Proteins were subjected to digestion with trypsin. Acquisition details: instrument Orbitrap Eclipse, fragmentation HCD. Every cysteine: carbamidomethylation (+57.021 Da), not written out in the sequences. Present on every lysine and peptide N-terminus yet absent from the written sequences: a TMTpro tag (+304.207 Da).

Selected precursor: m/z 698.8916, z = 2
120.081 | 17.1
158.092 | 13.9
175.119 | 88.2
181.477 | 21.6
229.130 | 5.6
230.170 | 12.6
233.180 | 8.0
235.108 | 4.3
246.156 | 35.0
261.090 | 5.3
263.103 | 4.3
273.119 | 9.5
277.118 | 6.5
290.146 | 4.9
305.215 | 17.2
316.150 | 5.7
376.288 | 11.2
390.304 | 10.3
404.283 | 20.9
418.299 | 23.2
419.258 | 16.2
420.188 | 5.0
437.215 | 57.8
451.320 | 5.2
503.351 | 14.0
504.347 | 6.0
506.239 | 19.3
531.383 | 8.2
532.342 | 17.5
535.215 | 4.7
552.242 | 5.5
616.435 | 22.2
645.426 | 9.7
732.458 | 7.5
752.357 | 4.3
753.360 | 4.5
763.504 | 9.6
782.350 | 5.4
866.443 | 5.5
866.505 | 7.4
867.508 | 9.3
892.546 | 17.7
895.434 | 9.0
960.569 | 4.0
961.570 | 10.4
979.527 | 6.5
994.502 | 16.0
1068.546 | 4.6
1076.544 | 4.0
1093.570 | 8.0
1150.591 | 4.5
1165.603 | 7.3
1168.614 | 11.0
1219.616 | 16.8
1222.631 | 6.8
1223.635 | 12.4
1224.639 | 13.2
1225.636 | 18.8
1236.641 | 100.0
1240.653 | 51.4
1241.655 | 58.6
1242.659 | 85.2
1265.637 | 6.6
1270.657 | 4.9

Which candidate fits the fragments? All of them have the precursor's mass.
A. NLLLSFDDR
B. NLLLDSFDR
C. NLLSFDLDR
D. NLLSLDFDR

The peptide is NLLSLDFDR (D). b and y ions matched to peaks: 7 for A, 8 for B, 7 for C and 10 for D.

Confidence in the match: 0.99
Labelled peaks:
- y1, 175.119
- y3, 437.215
- b2, 532.342
- tag ion, 305.215
- imm. F, 120.081
- b1, 419.258
- y1-NH3, 158.092
- b3, 645.426
- y2-NH3, 273.119
- b4, 732.458
- a2, 504.347
- internal SLD, 316.150
- y4, 552.242
- y3-NH3, 420.188
- y2, 290.146
- y4-NH3, 535.215
- y6, 752.357
- b6, 960.569
Further peaks fit a co-eluting peptide: VVLFEMEAR (2+, m/z 699.39): y2 246.156, b2 503.351, y4 506.239, b3 616.435, b4 763.504, y6 782.350, b5 892.546, y7 895.434, y8 994.502